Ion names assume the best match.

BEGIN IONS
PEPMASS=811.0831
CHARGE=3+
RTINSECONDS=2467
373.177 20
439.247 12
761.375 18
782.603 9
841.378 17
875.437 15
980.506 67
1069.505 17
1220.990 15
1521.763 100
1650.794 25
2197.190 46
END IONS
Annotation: 373.18 = b4, 761.38 = y13++, 841.38 = y7, 875.44 = y15++, 980.51 = y17++, 1069.51 = y9, 1521.76 = y13, 1650.79 = y14
Ranking:
1. DSGLVPIVEPEILLDGEHDIDR (confidence 90%)
Formula: C106H171N27O38; Calculated monoisotopic mass: 2430.2278 Da; Mass error: -0.1 ppm; Intensity explained: 77%; Precursor neutral mass: 2430.227 Da; Residues whose order the peaks leave open: D1-L4, P6-I7, P10-L13, L14-D15, G16-R22

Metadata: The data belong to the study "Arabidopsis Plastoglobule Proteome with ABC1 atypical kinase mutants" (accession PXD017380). In terms of species, the sample is from Arabidopsis thaliana. The sample: strain: Col-0; time: 2.5 weeks growth; medium: soil, 16 hour photoperiod. Proteins were subjected to digestion with trypsin. Acquisition instrument: Q Exactive.